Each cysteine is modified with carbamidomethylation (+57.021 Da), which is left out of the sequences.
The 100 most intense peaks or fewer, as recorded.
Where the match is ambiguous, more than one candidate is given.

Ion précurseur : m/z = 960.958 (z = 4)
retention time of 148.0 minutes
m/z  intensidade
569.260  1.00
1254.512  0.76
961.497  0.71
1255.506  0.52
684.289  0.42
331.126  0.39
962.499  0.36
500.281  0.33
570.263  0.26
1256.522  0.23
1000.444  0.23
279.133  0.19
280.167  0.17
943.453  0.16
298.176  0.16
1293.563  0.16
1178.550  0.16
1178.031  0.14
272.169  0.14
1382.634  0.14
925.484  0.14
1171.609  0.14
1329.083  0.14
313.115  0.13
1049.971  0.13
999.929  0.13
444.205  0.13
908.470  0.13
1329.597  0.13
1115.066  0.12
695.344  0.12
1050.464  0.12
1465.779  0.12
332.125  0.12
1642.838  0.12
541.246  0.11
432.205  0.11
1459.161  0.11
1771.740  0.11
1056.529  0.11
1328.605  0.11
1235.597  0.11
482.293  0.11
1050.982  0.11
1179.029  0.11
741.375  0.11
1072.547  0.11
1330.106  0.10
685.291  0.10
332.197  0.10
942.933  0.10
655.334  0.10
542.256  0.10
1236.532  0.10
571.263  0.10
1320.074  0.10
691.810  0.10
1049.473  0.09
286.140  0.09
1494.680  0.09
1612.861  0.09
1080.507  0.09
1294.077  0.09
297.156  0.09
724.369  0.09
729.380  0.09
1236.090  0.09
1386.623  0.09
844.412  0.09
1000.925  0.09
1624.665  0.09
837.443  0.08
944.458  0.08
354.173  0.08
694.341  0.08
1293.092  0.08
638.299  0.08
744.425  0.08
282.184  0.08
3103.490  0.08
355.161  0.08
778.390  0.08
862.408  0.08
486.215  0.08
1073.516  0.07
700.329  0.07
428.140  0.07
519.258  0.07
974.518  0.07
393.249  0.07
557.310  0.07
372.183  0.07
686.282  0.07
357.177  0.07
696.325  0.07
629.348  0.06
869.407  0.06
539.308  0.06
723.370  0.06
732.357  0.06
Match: NTDLPLSIAFLADDGSIVNIEEMKPQTEDN[Deamidated]HCPR, confident, 98%
Modifications: deamidation on N30 | Chemical formula: C163H258N44O59S2 | Theoretical neutral mass: 3839.7982 Da | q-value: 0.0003 | Organism: Cupriavidus metallidurans | Precursor neutral mass: 3839.803 Da
Fragment ions: 272.169 y2, 280.167 PLS-H2O internal, 298.176 PLS internal, 313.115 b3-H2O, 331.126 b3, 332.125 b3 isotope, 332.197 IAF internal, 357.177 NIE internal, 432.205 y3, 444.205 b4, 482.293 PLSIA internal, 569.260 y4, 570.263 y4 isotope, 571.263 y4 2nd isotope, 684.289 y5, 685.291 y5 isotope, 691.810 y11²⁺, 723.370 b7-H2O, 741.375 b7, 837.443 b8-NH3, 908.470 b9-NH3, 925.484 b9, 942.933 y15²⁺, 999.929 y16²⁺, 1049.473 y17²⁺, 1049.971 y17²⁺ isotope, 1050.464 y17²⁺ 2nd isotope, 1072.547 b10, 1178.031 y20²⁺, 1254.512 y10, 1255.506 y10 isotope, 1320.074 y23-NH3²⁺, 1328.605 y23²⁺, 1382.634 y11, 1624.665 y13-H2O, 1771.740 y14

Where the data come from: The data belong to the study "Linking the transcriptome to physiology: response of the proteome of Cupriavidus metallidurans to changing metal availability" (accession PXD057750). The sample is from Cupriavidus metallidurans CH34. Sample conditions: medium: Tris-buffered mineral salt medium with sodium gluconate. Enzymatic digestion was performed using trypsin. Instrument: Orbitrap Exploris 480; fragmentation: HCD.